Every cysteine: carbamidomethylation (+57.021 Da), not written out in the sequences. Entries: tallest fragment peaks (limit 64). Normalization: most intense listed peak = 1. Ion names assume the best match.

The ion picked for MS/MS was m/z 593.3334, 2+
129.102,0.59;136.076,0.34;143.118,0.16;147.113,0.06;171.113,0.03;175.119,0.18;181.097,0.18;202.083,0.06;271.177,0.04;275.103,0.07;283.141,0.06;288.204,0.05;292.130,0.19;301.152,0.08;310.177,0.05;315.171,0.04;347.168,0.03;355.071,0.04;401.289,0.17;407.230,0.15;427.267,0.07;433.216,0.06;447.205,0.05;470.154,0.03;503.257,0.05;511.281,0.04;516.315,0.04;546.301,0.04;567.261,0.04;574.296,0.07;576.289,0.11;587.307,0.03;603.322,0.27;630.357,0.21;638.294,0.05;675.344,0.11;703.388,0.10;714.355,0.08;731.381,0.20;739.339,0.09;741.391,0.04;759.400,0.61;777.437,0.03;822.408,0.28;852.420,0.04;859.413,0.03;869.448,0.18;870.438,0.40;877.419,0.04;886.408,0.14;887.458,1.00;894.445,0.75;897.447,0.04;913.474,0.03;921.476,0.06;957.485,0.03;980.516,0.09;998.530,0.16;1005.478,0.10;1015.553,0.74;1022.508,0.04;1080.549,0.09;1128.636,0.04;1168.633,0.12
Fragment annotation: [(175.119, "y1"), (288.204, "y2"), (401.289, "y3"), (516.315, "y4"), (630.357, "y5"), (759.400, "y6"), (887.458, "y7"), (1015.553, "y8"), (1128.636, "y9"), (171.113, "b2"), (427.267, "b4"), (271.177, "y2-NH3"), (741.391, "y6-H2O"), (869.448, "y7-H2O"), (870.438, "y7-NH3"), (998.530, "y8-NH3"), (143.118, "a2")]
Top hit: GLKQENDILR
Reliability: near certain, 99%
Mods: none | Bond coverage: 9 of 9 | Protein match: Uncharacterized protein (g.29678, A0A1B6ENC0) | Residues: 313-322 | Stretches of unproven order: none

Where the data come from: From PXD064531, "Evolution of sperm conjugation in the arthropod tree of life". The sample: organism: Cuerna striata; material: spermatostyles (pooled from several males); extract: SDS-PAGE gel slice, in-gel tryptic digest; fraction: gel slice 2. Enzymatic digestion was performed using trypsin. MS/MS acquired on Orbitrap Fusion Lumos.